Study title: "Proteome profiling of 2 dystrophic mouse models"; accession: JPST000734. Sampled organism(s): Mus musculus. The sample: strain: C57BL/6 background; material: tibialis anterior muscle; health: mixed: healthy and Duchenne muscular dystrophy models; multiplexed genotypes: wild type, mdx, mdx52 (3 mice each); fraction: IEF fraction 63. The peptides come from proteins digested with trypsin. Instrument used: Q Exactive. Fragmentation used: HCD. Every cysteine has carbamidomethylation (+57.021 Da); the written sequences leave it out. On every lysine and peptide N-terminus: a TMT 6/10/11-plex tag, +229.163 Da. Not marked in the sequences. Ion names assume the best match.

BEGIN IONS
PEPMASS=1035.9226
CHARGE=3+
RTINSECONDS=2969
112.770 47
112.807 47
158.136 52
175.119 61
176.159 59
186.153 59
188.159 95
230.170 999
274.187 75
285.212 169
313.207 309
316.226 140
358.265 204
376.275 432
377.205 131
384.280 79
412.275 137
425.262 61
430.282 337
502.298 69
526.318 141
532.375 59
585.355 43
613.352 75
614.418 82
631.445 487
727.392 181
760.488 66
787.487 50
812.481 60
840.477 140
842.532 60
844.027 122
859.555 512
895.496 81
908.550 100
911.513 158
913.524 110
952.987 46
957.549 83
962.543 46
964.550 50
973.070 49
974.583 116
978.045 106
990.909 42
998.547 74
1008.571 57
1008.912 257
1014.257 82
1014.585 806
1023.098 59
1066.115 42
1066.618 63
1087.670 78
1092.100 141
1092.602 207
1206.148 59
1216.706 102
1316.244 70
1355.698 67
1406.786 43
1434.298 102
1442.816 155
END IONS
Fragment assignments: 376.275: y1, 532.375: y2, 631.445: y3, 316.226: y3++, 760.488: y4, 859.555: y5, 430.282: y5++, 974.583: y6, 1087.670: y7, 1216.706: y8, 787.487: y9++, 844.027: y10++, 908.550: y11++, 973.070: y12++, 1066.115: y14++, 377.205: b1, 358.265: y1-H2O, 614.418: y3-NH3, 842.532: y5-NH3, 957.549: y6-NH3, 964.550: y12-NH3++, 412.275: b2-CH4SO, 526.318: b3-CH4SO, 613.352: b4-CH4SO, 727.392: b5-CH4SO, 840.477: b6-CH4SO, 911.513: b7-CH4SO, 998.547: b8-CH4SO, 1355.698: b11-CH4SO, 1014.585: prec-CH4SO+++, 230.170: cleaved tag, 1066.618: y14++ iso1
Suggested sequence: M(ox)VNSNLASVEELKEIDVEVRK [firm, 99%]
Chemical formula: C126[13C]12H236N31[15N]3O43S
Monoisotopic mass: 3104.7360 Da
Cleavages seen: 14 of 20
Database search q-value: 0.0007
Source protein: Pyruvate dehydrogenase E1 component subunit alpha, somatic form, mitochondrial (Pdha1, P35486)
Residues: 324-344
Organism: Mus musculus
Residues whose order the peaks leave open: V2-A7, S8-V9